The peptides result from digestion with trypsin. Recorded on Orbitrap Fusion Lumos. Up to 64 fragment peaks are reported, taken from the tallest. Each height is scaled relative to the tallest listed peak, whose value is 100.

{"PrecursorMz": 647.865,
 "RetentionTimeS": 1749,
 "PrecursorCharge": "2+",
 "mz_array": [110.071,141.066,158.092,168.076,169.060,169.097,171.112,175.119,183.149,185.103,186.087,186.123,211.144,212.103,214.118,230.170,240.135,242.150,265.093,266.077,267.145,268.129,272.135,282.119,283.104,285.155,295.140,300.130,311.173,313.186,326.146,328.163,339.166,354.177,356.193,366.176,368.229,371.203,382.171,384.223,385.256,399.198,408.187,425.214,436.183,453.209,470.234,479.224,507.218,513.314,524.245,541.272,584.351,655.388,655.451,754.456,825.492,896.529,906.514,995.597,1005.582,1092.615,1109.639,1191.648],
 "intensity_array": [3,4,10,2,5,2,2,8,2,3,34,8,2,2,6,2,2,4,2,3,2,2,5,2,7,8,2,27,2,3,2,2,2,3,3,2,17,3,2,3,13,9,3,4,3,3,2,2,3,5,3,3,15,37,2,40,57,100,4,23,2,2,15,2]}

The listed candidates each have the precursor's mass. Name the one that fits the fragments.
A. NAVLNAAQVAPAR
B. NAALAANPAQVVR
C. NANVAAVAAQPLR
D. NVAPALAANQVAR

Selected: C, NANVAAVAAQPLR. Matched b and y fragment ions: 5 for A, 3 for B, 15 for C and 3 for D.

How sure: 0.99
Annotated peaks: 158.092 = a2, 168.076 = b2-H2O, 169.060 = b2-NH3, 171.112 = int VA, 175.119 = y1, 183.149 = int PL-CO, 186.087 = b2, 186.123 = int NV-CO, 211.144 = int PL, 214.118 = int NV, 242.150 = int VAA, 272.135 = a3, 282.119 = b3-H2O, 283.104 = b3-NH3, 285.155 = int ANV, 300.130 = b3, 313.186 = int AAVA, 356.193 = int ANVA, 368.229 = y3-NH3, 371.203 = a4, 382.171 = b4-NH3, 385.256 = y3, 399.198 = b4, 453.209 = b5-NH3, 470.234 = b5, 513.314 = y4, 524.245 = b6-NH3, 541.272 = b6, 584.351 = y5, 655.388 = y6, 754.456 = y7, 825.492 = y8, 896.529 = y9, 995.597 = y10, 1092.615 = y11-NH3, 1109.639 = y11